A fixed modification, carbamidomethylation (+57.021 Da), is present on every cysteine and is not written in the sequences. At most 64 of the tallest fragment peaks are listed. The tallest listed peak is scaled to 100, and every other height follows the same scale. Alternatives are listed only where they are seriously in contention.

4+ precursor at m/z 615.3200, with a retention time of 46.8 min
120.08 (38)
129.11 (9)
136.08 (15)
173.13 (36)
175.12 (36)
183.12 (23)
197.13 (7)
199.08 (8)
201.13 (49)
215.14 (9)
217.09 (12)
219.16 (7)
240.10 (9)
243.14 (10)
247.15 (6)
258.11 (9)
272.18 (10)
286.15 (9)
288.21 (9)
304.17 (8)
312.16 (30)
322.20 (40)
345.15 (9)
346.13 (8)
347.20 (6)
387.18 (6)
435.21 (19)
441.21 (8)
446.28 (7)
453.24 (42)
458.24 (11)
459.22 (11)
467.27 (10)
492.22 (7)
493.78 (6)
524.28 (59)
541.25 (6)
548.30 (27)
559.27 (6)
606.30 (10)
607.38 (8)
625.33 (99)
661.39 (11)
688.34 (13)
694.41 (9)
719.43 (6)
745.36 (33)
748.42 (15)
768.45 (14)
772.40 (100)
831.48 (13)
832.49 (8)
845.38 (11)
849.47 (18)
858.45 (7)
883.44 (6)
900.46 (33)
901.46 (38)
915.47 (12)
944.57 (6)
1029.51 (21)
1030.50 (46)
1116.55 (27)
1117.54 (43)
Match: [Acetyl]-NTAIQELFKRVSEQFTAMFR, 60%; or something unlisted, 40%
Neutral mass: 2457.251 Da
Fragment matches:
y3-H2O+	435.21

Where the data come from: The material is from Homo sapiens. Fragmentation was carried out by HCD.